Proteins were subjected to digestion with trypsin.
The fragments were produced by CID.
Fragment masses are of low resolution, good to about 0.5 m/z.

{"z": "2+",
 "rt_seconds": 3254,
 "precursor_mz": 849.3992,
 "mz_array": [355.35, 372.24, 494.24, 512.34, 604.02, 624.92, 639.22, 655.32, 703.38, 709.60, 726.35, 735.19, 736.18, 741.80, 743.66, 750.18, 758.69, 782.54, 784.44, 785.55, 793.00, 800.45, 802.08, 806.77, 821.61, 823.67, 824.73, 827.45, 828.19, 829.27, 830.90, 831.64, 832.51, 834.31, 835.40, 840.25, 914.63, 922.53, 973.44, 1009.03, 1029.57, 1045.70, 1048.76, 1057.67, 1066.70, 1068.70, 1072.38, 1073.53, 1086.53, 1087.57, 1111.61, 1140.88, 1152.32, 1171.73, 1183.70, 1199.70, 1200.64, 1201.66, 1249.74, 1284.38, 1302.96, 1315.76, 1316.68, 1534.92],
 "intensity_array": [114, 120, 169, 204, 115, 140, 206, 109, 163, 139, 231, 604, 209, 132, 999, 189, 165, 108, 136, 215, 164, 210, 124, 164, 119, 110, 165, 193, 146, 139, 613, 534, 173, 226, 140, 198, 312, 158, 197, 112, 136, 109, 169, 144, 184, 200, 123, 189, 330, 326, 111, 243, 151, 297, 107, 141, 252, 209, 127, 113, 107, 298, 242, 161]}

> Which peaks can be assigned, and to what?
743.66 is y14++, 1086.53 is y10, 914.63 is y8, 1315.76 is y12, 1200.64 is y11, 1316.68 is y12 isotope, 1201.66 is y11 isotope, 512.34 is y4, 827.45 is y7, 1073.53 is b11, 793.00 is y15++, 1029.57 is y9, 784.44 is b8, 355.35 is a4

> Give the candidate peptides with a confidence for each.
1. LVGLDNGDSSDLDSYK (confidence 99%)

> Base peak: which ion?
You are looking at y14++ at m/z 743.66, which corresponds to the last 14 residues (GLDNGDSSDLDSYK), charge 2+.

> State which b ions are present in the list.
b8 and b11.